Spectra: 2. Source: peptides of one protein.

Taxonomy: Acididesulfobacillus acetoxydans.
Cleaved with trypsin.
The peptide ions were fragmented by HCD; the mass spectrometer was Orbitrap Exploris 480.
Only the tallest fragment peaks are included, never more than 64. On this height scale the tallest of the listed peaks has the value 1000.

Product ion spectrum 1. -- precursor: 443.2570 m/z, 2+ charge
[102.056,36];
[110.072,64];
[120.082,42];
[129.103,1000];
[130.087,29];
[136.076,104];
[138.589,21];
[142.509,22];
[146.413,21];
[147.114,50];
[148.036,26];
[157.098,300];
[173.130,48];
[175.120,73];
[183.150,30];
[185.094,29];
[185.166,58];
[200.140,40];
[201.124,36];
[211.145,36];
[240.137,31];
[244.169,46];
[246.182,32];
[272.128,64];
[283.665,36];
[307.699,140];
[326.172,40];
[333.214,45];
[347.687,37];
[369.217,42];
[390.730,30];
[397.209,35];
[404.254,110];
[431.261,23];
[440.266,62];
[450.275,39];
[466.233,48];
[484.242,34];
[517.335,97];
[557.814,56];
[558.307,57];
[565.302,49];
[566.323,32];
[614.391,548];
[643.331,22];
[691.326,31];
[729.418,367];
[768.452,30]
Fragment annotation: a2 = 129.103, y6 = 614.391, y7 = 729.418, b2 = 157.098, y6 2+ = 307.699, y4 = 404.254, y5 = 517.335, b3 = 272.128, y1 = 147.114, y3 = 333.214, int(PLAS) = 369.217, int(DPL) = 326.172, int(PL) = 211.145, int(DPLA) = 397.209, y2 = 246.182, int(PL-CO) = 183.150, y1-NH3 = 130.087
Match: GVDPLASVK
Estimated confidence: 99%
Close rivals: -

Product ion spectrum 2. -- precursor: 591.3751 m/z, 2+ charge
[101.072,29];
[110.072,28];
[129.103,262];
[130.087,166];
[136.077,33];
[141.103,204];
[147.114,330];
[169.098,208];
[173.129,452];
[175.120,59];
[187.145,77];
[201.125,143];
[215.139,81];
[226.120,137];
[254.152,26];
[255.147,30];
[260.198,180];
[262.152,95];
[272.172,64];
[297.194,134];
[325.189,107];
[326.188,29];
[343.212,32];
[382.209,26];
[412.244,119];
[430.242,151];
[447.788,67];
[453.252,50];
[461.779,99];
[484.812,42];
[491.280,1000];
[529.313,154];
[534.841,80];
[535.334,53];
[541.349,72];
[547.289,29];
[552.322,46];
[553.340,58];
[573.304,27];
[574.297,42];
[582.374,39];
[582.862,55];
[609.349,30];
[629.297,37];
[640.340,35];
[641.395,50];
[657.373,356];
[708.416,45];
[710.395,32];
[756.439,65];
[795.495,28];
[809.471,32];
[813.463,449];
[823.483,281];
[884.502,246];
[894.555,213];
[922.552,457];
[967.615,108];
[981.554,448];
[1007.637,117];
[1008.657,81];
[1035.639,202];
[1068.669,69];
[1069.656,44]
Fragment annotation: b9 = 922.552, y1 = 147.114, b8 = 823.483, y1-H2O = 129.103, a9 = 894.555, b10 = 1035.639, y2 = 260.198, y1-NH3 = 130.087, b8 2+ = 412.244, a10 = 1007.637, y9 = 967.615, b9 2+ = 461.779, b2 = 215.139, a2 = 187.145, b5 = 541.349, y10 = 1068.669, parent-NH3 2+ = 582.862, y6 = 641.395, parent-H2O 2+ = 582.374, immonium Q = 101.072, int(PGQV) = 382.209, b3-H2O = 254.152
Match: LTGLRPGQVIK
Estimated confidence: 99%
Close rivals: -
Probable second peptide in the scan: TVPAGVQVSAPR (2+), giving y1 = 175.120, b2 = 201.125, y2 = 272.172, y3 = 343.212, y4 = 430.242, y5 = 529.313, y6 = 657.373, y7 = 756.439, y8 = 813.463, y9 = 884.502, y10 = 981.554

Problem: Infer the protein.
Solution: Dimethyl sulfoxide reductase DmsA (DEACI_1820, A0A8S0XWP5).

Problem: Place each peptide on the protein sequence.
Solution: GVDPLASVK (155-163), LTGLRPGQVIK (267-277).

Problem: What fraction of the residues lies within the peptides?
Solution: The protein has 676 residues and they cover 20 of them (3%).